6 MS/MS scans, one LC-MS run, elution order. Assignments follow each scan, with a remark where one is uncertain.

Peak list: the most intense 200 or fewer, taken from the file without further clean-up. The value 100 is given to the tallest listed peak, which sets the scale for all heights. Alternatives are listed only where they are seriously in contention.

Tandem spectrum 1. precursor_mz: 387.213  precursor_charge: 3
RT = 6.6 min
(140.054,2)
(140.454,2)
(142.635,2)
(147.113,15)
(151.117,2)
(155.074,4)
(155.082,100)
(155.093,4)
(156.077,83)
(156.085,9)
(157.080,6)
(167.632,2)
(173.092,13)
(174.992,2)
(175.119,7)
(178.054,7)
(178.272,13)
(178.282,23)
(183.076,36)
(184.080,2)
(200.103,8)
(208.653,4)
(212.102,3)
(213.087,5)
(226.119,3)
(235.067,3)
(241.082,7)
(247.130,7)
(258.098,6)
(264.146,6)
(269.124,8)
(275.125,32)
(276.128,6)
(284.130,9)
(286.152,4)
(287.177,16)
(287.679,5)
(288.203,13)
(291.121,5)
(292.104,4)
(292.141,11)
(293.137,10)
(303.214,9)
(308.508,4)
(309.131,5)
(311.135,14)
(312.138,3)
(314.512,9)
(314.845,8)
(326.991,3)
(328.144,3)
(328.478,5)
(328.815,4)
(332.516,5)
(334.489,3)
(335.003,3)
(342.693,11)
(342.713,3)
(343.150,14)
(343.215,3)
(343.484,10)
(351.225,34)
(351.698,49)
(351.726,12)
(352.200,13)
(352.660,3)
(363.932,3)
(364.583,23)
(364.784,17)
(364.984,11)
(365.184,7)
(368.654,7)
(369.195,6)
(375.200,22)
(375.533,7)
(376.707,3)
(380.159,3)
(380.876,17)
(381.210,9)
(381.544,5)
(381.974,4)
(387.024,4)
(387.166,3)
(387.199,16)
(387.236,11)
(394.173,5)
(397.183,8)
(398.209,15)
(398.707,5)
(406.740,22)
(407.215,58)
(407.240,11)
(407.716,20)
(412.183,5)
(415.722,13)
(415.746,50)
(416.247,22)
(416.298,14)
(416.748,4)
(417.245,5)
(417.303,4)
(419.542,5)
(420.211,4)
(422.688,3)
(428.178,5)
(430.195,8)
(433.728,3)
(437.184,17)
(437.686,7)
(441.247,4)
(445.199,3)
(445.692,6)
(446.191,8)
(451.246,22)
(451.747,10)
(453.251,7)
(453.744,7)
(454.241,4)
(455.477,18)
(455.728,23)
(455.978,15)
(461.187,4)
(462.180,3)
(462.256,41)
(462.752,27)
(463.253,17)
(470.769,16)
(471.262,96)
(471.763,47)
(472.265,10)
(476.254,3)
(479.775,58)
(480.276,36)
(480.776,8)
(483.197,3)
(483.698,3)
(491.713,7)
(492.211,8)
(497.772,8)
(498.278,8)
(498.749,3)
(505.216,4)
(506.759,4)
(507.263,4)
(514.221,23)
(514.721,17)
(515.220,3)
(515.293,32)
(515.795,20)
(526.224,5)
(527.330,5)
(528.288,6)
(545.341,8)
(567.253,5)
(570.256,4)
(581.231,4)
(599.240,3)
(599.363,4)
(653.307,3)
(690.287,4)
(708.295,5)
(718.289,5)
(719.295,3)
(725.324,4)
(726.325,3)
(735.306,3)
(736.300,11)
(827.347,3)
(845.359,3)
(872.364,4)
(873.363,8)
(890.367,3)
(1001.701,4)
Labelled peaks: {"471.262": "y(7)-NH3++", "479.775": "y(7)++", "415.746": "y(6)++", "471.763": "y(7)-NH3++ iso1", "480.276": "y(7)++ iso1", "183.076": "b(2)-H2O", "351.225": "y(5)++", "515.293": "y(8)++", "416.247": "y(6)++ iso1", "406.740": "y(6)-H2O++", "515.795": "y(8)++ iso1", "380.876": "p-H2O+++", "470.769": "y(7)-H2O++", "147.113": "y(1)", "311.135": "b(3)-H2O", "416.298": "y(3)", "173.092": "a(2)", "351.726": "y(5)++ iso1", "407.240": "y(6)-H2O++ iso1", "472.265": "y(7)-NH3++ iso2", "381.210": "p-H2O+++ iso1", "303.214": "y(2)", "480.776": "y(7)++ iso2", "545.341": "y(4)", "527.330": "y(4)-H2O", "381.544": "p-H2O+++ iso2", "208.653": "y(3)++", "416.748": "y(6)++ iso2", "507.263": "b(8)++ iso1", "506.759": "b(8)++", "725.324": "b(6)-H2O", "417.303": "y(3) iso1", "726.325": "b(6)-H2O iso1", "342.713": "y(5)-NH3++", "343.215": "y(5)-NH3++ iso1", "312.138": "b(3)-H2O iso1", "184.080": "b(2)-H2O iso1"}
Shortlist:
1. EAQERELRK via the M+1 peak | 99%
Modifications: none | Monoisotopic mass: 1157.6153 Da | Species: Homo sapiens | Order not fixed by the main ion series: none

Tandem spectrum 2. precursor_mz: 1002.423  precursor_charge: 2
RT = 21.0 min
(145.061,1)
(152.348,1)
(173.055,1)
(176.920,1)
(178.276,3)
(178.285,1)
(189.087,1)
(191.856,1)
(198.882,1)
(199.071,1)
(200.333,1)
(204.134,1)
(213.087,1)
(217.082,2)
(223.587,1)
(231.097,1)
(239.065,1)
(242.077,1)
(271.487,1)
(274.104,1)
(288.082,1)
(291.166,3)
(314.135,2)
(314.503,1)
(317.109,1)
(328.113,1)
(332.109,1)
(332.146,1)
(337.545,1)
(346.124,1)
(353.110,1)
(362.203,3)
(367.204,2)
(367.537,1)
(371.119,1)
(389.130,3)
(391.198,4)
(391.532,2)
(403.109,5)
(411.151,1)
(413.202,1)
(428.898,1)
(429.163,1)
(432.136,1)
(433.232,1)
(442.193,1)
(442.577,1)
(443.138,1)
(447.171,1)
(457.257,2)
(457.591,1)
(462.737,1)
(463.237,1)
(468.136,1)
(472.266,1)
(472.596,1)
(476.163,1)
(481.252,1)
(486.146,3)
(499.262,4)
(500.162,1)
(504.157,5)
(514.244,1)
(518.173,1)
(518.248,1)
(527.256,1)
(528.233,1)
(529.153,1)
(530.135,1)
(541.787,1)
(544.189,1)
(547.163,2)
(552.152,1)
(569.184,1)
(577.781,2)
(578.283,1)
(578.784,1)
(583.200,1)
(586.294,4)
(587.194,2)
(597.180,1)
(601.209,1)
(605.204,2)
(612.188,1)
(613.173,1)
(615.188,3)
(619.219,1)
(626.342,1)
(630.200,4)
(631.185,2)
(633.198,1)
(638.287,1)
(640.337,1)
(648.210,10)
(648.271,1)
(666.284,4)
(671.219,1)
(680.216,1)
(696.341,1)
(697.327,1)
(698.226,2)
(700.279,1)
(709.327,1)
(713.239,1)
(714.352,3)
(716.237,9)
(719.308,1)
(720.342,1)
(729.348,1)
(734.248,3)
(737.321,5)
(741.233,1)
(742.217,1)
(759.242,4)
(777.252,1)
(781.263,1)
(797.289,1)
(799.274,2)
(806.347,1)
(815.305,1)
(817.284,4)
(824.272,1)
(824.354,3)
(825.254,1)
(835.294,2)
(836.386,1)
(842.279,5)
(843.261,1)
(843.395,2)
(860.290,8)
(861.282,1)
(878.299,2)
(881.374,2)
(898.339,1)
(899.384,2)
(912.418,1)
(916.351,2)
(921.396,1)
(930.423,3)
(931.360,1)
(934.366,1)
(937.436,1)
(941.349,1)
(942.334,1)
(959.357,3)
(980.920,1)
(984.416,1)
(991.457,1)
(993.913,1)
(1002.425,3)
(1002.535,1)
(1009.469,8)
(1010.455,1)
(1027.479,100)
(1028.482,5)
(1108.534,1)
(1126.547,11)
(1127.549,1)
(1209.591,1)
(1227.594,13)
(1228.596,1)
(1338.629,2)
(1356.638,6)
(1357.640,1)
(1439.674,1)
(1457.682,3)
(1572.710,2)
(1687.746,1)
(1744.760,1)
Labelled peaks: {"1027.479": "y(10)", "1227.594": "y(12)", "1126.547": "y(11)", "648.210": "b(6)", "1009.469": "y(10)-H2O", "860.290": "b(8)-H2O", "1356.638": "y(13)", "403.109": "internal DGDD", "1028.482": "y(10) iso1", "759.242": "b(7)-H2O", "586.294": "y(6)", "666.284": "internal PSEQSH", "630.200": "b(6)-H2O", "499.262": "y(5)", "930.423": "y(9)", "1457.682": "y(14)", "389.130": "internal GDDT", "959.357": "b(9)-H2O", "362.203": "y(4)", "1002.425": "p++", "291.166": "y(3)", "714.352": "y(7)", "547.163": "b(5)", "1572.710": "y(15)", "878.299": "b(8)", "314.135": "internal PSE", "217.082": "internal DT", "843.395": "y(8)", "1338.629": "y(13)-H2O", "432.136": "b(4)", "777.252": "b(7)", "288.082": "internal DGD", "1010.455": "y(10)-NH3", "242.077": "b(2)-H2O", "317.109": "b(3)", "1209.591": "y(12)-H2O", "204.134": "y(2)", "231.097": "internal TE", "514.244": "y(10)++", "1108.534": "y(11)-H2O", "332.146": "internal TET", "529.153": "b(5)-H2O", "696.341": "y(7)-H2O", "413.202": "internal VPSE", "1228.596": "y(12) iso1", "145.061": "b(1)", "993.913": "p-NH3++", "199.071": "internal DT-H2O", "729.348": "y(14)++", "1687.746": "y(16)", "720.342": "y(14)-H2O++", "328.113": "internal DTE-H2O", "1127.549": "y(11) iso1", "697.327": "y(7)-NH3", "447.171": "internal DTET", "442.193": "internal PSEQ", "1439.674": "y(14)-H2O", "912.418": "y(9)-H2O", "481.252": "y(5)-H2O", "1744.760": "y(17)", "921.396": "y(18)-H2O++", "346.124": "internal DTE", "332.109": "internal DDT", "1357.640": "y(13) iso1", "213.087": "internal TE-H2O", "173.055": "internal DG", "189.087": "internal DT-CO"}
Shortlist:
1. (+43.01)-TDGDDTETVPSEQSHASGK | 85%
Modifications: carbamylation on the N-terminus | Monoisotopic mass: 2002.8352 Da | Species: Homo sapiens | Order not fixed by the main ion series: G18-K19

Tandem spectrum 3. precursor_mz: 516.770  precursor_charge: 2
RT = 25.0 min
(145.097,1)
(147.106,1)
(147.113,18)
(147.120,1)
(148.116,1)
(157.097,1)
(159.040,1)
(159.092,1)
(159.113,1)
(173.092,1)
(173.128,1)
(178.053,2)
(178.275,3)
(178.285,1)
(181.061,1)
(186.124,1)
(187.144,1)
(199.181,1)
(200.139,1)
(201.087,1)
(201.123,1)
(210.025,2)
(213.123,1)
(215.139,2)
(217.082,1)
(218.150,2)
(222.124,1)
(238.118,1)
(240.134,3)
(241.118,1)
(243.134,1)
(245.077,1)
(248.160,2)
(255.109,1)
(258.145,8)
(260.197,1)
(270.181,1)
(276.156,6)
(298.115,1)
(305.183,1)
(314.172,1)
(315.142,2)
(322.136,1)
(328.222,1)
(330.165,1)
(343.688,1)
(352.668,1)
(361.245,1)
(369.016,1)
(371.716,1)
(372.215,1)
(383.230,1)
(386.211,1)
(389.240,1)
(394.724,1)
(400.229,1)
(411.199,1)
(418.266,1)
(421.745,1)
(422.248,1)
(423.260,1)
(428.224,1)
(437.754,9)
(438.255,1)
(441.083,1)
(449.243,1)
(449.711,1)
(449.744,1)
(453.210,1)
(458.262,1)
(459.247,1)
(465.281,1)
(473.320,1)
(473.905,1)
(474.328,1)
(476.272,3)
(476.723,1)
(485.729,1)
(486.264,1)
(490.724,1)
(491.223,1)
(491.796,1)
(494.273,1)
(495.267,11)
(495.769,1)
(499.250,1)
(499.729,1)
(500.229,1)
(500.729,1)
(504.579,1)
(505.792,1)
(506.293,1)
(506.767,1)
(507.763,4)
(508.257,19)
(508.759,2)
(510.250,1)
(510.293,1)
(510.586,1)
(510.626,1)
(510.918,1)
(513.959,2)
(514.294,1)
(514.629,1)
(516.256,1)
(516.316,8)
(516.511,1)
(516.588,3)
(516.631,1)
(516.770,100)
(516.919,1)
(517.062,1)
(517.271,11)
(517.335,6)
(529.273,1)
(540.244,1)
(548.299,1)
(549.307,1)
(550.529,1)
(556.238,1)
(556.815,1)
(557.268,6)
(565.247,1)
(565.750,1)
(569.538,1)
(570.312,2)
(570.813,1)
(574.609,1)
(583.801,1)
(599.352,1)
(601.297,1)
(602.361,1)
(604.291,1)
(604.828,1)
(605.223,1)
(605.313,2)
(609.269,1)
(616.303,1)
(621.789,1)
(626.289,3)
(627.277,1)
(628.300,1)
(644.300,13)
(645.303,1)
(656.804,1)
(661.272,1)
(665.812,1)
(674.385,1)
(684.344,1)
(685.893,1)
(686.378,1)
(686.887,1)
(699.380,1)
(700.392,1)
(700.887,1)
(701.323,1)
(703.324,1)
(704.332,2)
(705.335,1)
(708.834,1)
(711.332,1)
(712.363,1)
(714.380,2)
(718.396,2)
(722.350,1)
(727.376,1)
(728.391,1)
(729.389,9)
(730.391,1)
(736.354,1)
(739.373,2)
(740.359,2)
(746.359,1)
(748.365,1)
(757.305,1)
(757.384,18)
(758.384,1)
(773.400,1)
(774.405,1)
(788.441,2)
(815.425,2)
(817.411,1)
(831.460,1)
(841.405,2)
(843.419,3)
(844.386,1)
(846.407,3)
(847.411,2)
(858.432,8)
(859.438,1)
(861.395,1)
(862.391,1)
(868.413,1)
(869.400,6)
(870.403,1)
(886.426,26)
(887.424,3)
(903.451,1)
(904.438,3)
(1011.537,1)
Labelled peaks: {"516.770": "p++", "886.426": "b(7)", "508.257": "p-NH3++", "757.384": "b(6)", "147.113": "y(1)", "644.300": "b(5)", "517.271": "p++ iso1", "729.389": "a(6)", "437.754": "y(7)++", "258.145": "y(2)-H2O", "858.432": "a(7)", "276.156": "y(2)", "869.400": "b(7)-NH3", "557.268": "b(4)", "507.763": "p-H2O++", "887.424": "b(7) iso1", "476.272": "y(4)", "626.289": "b(5)-H2O", "740.359": "b(6)-NH3", "605.313": "y(5)", "718.396": "y(6)", "215.139": "internal IE-CO", "508.759": "p-NH3++ iso1", "315.142": "b(2)", "739.373": "b(6)-H2O", "372.215": "y(3)-NH3", "173.128": "internal SL-CO", "758.384": "b(6) iso1", "411.199": "b(3)-NH3", "217.082": "internal ES", "486.264": "internal RIES", "627.277": "b(5)-NH3", "645.303": "b(5) iso1", "201.123": "internal SL", "540.244": "b(4)-NH3", "730.391": "a(6) iso1", "616.303": "a(5)", "389.240": "y(3)", "868.413": "b(7)-H2O", "148.116": "y(1) iso1", "700.392": "y(6)-H2O", "870.403": "b(7)-NH3 iso1", "243.134": "internal IE", "428.224": "b(3)", "458.262": "y(4)-H2O", "330.165": "internal IES", "529.273": "a(4)", "859.438": "a(7) iso1", "459.247": "y(4)-NH3", "298.115": "b(2)-NH3", "159.040": "b(1)", "400.229": "a(3)", "438.255": "y(7)++ iso1"}
Shortlist:
1. (+43.01)-DRIESLEK | 90%
Modifications: carbamylation on the N-terminus | Monoisotopic mass: 1031.5247 Da | Order not fixed by the main ion series: none

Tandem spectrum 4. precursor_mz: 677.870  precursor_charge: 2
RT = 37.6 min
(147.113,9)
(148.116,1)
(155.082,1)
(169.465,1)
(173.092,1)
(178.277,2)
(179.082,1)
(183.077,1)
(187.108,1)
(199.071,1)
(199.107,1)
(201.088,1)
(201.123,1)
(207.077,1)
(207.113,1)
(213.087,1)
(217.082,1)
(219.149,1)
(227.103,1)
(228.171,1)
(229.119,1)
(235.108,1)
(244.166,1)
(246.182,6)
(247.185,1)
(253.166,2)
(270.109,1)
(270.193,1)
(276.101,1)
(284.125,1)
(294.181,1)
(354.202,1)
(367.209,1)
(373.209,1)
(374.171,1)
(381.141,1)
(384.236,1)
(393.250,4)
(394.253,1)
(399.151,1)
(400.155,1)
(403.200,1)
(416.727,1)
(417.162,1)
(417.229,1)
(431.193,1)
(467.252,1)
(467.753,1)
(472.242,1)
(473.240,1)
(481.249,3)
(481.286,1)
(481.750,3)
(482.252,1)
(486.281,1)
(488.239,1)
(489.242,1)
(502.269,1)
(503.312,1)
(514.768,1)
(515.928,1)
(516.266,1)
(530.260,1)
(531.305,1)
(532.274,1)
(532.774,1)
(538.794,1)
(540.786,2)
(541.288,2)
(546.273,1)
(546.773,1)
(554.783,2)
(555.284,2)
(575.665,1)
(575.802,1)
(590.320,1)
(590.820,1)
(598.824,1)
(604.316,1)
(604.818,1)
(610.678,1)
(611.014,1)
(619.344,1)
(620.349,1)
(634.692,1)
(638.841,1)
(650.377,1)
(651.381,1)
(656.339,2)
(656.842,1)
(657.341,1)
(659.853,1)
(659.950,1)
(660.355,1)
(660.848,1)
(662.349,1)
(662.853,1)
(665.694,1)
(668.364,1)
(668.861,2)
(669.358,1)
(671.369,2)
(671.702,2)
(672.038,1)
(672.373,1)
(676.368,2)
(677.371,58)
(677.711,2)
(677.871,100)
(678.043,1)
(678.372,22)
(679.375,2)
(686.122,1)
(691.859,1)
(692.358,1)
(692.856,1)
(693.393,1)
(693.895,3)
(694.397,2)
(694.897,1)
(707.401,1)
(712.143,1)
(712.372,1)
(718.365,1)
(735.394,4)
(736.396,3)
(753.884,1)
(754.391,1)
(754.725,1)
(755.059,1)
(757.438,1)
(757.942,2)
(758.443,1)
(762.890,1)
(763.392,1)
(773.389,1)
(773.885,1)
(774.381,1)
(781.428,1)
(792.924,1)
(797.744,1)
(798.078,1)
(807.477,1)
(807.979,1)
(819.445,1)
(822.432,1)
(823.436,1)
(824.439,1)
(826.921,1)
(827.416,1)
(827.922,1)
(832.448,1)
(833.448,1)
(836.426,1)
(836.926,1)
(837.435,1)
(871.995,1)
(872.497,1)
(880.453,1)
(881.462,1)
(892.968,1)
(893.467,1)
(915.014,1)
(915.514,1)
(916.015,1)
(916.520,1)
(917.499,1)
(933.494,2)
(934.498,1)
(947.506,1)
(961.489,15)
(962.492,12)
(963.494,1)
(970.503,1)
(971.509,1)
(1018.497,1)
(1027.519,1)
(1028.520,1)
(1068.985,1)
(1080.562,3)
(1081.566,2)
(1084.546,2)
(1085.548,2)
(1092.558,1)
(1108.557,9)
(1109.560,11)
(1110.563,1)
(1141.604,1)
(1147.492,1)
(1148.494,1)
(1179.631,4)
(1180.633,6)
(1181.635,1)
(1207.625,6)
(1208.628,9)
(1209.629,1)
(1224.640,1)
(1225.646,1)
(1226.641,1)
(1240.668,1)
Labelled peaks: {"677.871": "p++ iso1", "677.371": "p++", "678.372": "p++ iso2", "961.489": "b(8)", "962.492": "b(8) iso1", "1109.560": "b(9) iso1", "147.113": "y(1)", "1108.557": "b(9)", "1208.628": "b(10) iso1", "1207.625": "b(10)", "246.182": "y(2)", "1180.633": "a(10) iso1", "735.394": "b(6)", "1179.631": "a(10)", "393.250": "y(3)", "481.249": "b(8)++", "481.750": "b(8)++ iso1", "736.396": "b(6) iso1", "1080.562": "a(9)", "1081.566": "a(9) iso1", "933.494": "a(8)", "253.166": "b(2)-NH3", "1085.548": "y(9) iso1", "555.284": "b(9)++ iso1", "668.861": "p-NH3++", "1084.546": "y(9)", "554.783": "b(9)++", "963.494": "b(8) iso2", "1110.563": "b(9) iso2", "1209.629": "b(10) iso2", "669.358": "p-NH3++ iso1", "823.436": "y(7)", "934.498": "a(8) iso1", "531.305": "b(4)", "227.103": "internal PE", "228.171": "y(2)-H2O", "619.344": "y(5)", "284.125": "internal GPE", "394.253": "y(3) iso1", "270.193": "b(2)", "1181.635": "a(10) iso2", "824.439": "y(7) iso1", "247.185": "y(2) iso1", "148.116": "y(1) iso1", "416.727": "b(7)++", "374.171": "internal PEF", "546.273": "b(9)-NH3++", "431.193": "internal FGPE", "417.229": "b(7)++ iso1", "473.240": "internal PEFV", "971.509": "y(8) iso1", "668.364": "p-H2O++", "155.082": "internal GP", "546.773": "b(9)-NH3++ iso1", "970.503": "y(8)", "367.209": "b(3)-NH3", "384.236": "b(3)", "620.349": "y(5) iso1", "604.818": "b(10)++ iso1", "472.242": "b(8)-H2O++", "707.401": "a(6)", "832.448": "b(7)", "833.448": "b(7) iso1", "718.365": "b(6)-NH3", "199.107": "internal PE-CO", "482.252": "b(8)++ iso2", "503.312": "a(4)", "604.316": "b(10)++"}
Shortlist:
1. LRNFFGPEFVK via the M+1 peak | 99%
Modifications: none | Monoisotopic mass: 1352.7241 Da | Order not fixed by the main ion series: L1-R2, F5-G6

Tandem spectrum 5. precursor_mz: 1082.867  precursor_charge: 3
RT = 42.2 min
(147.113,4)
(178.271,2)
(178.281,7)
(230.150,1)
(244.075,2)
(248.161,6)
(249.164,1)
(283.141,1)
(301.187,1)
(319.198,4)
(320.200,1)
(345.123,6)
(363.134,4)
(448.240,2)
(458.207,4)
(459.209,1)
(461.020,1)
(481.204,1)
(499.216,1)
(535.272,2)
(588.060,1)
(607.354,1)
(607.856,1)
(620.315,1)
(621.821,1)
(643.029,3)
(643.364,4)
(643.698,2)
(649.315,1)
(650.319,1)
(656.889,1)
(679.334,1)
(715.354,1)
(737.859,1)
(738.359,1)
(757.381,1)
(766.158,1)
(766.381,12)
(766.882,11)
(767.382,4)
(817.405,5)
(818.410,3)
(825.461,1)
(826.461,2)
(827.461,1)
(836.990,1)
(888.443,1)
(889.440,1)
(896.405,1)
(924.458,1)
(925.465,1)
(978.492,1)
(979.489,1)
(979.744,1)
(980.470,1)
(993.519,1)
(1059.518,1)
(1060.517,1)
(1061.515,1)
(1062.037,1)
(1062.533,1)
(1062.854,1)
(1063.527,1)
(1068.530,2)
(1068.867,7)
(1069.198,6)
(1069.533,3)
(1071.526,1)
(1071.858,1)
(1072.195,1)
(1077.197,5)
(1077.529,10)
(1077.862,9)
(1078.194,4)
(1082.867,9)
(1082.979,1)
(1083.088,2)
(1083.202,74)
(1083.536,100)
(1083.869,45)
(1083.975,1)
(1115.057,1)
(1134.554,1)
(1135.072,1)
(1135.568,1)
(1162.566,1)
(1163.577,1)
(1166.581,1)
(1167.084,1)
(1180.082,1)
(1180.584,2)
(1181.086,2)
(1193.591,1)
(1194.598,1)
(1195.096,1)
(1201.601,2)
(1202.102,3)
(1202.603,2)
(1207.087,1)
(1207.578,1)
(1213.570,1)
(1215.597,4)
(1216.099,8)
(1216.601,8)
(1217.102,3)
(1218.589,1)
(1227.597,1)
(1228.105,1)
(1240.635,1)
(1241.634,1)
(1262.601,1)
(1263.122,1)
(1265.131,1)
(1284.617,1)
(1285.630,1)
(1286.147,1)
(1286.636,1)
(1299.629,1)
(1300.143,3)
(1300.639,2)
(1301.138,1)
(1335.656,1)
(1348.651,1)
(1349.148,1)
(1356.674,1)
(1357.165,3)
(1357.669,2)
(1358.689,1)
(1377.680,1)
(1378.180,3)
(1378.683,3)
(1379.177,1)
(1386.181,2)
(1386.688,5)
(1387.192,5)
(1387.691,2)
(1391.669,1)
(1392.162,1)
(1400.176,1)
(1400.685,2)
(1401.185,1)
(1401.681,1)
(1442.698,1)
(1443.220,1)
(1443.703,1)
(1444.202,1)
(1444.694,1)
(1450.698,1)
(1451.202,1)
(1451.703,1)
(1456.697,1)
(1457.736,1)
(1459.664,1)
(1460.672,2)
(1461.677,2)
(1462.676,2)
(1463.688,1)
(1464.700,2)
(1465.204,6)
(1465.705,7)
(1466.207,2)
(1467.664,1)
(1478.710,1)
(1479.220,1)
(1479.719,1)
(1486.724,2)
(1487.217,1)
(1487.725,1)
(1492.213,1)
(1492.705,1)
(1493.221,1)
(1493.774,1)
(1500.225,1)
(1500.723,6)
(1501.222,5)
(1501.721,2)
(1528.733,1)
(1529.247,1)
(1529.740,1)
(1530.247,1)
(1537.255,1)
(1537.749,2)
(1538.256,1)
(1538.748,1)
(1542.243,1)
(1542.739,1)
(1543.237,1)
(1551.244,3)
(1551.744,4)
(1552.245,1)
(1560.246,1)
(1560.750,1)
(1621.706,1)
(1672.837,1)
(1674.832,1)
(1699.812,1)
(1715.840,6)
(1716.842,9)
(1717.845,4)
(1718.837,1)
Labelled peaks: {"766.381": "y(14)++", "766.882": "y(14)++ iso1", "1077.529": "p-NH3+++ iso1", "1082.867": "p+++", "1716.842": "b(16) iso1", "1077.862": "p-NH3+++ iso2", "1216.099": "b(22)++ iso1", "1216.601": "b(22)++ iso2", "1465.705": "b(27)++ iso2", "1465.204": "b(27)++ iso1", "248.161": "y(2)", "1715.840": "b(16)", "345.123": "b(3)-H2O", "1077.197": "p-NH3+++", "817.405": "y(8)", "319.198": "y(3)", "767.382": "y(14)++ iso2", "363.134": "b(3)", "1717.845": "b(16) iso2", "1215.597": "b(22)++", "458.207": "b(4)-H2O", "147.113": "y(1)", "1078.194": "p-NH3+++ iso3", "1217.102": "b(22)++ iso3", "1378.683": "y(26)-NH3++ iso2", "818.410": "y(8) iso1", "1378.180": "y(26)-NH3++ iso1", "1464.700": "b(27)++", "1466.207": "b(27)++ iso3", "1180.584": "b(21)++ iso1", "448.240": "y(4)", "1181.086": "b(21)++ iso2", "1386.181": "y(26)++", "244.075": "b(2)-H2O", "535.272": "y(5)", "1400.685": "b(26)++ iso1", "1377.680": "y(26)-NH3++", "1180.082": "b(21)++", "230.150": "y(2)-H2O", "888.443": "y(9)", "1285.630": "y(24)-NH3++", "283.141": "internal PAN", "1401.185": "b(26)++ iso2", "1718.837": "b(16) iso3", "1542.739": "b(29)-NH3++ iso1", "320.200": "y(3) iso1", "1401.681": "b(26)++ iso3", "499.216": "internal PANSE", "1207.087": "b(22)-NH3++", "649.315": "y(6)", "757.381": "y(14)-H2O++", "1400.176": "b(26)++", "889.440": "y(9) iso1", "1392.162": "b(26)-NH3++ iso1", "1543.237": "b(29)-NH3++ iso2", "1356.674": "b(25)++", "1500.225": "b(28)++", "650.319": "y(6) iso1", "1379.177": "y(26)-NH3++ iso3", "249.164": "y(2) iso1", "1542.243": "b(29)-NH3++", "1391.669": "b(26)-NH3++", "459.209": "b(4)-H2O iso1", "301.187": "y(3)-H2O"}
Shortlist:
1. (+43.01)-SMTLPSYRPAPLVSGDLRENMAPANSEATK | 40%

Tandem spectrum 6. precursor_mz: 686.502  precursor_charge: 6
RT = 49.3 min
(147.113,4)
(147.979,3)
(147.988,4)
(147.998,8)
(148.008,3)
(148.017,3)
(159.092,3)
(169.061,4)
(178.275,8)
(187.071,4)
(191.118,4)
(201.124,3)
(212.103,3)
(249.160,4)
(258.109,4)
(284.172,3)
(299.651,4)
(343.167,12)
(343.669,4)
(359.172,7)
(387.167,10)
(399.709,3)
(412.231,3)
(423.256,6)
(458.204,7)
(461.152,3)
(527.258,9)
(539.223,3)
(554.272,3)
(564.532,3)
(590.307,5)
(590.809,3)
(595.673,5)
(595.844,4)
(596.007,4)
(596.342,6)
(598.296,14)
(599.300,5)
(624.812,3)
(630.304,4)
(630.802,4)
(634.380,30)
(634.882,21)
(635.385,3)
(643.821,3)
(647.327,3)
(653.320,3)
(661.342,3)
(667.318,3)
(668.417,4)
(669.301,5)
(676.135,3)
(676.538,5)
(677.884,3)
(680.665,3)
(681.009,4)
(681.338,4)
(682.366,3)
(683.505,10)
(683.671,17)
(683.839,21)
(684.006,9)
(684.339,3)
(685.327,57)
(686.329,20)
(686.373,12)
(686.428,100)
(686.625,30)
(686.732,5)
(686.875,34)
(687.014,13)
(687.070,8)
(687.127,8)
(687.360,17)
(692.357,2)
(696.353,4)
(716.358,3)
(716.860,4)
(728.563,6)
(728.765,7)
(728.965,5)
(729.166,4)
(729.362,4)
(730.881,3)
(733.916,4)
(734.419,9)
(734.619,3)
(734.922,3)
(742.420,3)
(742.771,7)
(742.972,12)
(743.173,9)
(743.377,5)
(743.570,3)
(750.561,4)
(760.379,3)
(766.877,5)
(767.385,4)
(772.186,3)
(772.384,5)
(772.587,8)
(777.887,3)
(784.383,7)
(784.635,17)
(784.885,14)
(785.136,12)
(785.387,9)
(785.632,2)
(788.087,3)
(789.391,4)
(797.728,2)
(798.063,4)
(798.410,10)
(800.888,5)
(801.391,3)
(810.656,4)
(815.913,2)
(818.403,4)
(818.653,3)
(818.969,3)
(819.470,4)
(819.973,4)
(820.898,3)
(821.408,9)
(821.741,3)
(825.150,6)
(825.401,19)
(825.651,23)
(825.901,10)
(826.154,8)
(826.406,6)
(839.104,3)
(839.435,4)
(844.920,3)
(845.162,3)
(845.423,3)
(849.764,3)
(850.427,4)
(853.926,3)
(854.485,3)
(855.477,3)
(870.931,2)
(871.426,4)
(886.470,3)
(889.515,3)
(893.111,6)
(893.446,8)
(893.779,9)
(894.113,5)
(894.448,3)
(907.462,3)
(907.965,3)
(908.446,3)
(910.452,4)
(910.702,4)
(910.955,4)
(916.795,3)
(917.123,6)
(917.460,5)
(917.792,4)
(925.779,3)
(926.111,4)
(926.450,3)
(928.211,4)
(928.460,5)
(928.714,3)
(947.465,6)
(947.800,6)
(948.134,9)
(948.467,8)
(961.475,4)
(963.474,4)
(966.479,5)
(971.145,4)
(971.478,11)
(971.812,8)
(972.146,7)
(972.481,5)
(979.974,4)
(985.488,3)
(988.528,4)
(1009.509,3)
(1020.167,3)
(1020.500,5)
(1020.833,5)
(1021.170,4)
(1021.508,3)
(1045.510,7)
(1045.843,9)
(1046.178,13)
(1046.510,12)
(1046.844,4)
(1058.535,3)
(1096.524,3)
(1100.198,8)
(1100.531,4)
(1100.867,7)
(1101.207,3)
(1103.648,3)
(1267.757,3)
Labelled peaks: none
Shortlist: no reliable match

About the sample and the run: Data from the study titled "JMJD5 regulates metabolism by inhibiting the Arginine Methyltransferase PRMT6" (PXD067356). Organisms in this study: Homo sapiens and Mus musculus. Recorded for this sample: genotype: JMJD5 catalytically dead mutant. The digestion used trypsin. Acquisition details: instrument Orbitrap Fusion Lumos, fragmentation HCD.